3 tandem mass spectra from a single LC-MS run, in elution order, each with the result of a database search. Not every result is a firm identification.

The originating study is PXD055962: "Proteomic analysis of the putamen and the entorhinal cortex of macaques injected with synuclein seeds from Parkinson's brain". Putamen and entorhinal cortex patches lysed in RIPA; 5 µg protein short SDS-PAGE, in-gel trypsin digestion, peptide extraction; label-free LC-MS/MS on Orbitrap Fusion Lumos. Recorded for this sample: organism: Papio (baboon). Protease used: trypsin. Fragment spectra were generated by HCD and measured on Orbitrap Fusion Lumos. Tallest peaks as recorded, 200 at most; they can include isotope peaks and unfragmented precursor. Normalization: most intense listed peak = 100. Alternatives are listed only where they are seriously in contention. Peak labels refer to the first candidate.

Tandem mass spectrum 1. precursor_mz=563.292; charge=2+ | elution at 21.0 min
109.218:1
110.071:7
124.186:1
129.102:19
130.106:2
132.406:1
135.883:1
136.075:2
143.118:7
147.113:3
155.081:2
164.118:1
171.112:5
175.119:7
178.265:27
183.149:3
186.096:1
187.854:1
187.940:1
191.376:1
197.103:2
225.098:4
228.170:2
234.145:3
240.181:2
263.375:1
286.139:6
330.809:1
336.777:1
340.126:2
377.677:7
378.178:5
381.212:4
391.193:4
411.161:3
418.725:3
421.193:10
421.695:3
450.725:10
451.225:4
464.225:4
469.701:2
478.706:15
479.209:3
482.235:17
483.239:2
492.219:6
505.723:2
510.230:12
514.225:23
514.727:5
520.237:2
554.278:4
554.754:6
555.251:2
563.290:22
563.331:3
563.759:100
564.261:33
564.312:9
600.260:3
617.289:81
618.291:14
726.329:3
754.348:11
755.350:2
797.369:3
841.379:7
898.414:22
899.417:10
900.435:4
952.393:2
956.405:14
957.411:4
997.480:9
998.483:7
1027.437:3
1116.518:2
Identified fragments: nothing assigned
Putative peptide: no confident match

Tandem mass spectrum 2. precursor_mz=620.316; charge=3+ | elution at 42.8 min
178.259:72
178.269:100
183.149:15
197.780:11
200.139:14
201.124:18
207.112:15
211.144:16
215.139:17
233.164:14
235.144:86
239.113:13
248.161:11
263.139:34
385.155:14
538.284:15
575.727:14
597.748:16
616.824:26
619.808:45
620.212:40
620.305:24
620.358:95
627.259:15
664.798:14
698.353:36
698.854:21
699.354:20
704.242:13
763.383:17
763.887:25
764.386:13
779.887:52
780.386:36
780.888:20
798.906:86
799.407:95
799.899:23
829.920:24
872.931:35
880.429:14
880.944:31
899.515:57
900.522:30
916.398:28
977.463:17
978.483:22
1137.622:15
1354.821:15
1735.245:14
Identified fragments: {"248.161": "y2 +TK", "899.515": "y9", "1137.622": "y11 +TH", "763.383": "y14 2+ +C[+57.0215]EV", "798.906": "y15 2+ +A", "880.429": "y16 2+ +Y", "263.139": "b2 +VY", "235.144": "a2", "763.887": "y14 2+ M+1", "764.386": "y14 2+ M+2", "799.407": "y15 2+ M+1", "900.522": "y9 M+1"}
Putative peptide: VYAC[+57.0215]EVTHPGLSSPLTK (confidence 0.90)

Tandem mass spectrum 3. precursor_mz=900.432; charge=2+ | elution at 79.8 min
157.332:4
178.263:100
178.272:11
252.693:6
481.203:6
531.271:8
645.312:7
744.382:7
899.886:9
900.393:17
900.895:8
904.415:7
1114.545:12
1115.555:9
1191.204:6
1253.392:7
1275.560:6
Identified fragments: {"531.271": "y4", "645.312": "y5 +N", "744.382": "y6 +V", "904.415": "y7 +C[+57.0215]", "1114.545": "y9 +PL", "1115.555": "y9 M+1"}
Putative peptide: [-17.0265]-QLTLSC[+57.0215]PLC[+57.0215]VNPVC[+57.0215]R (confidence 0.90)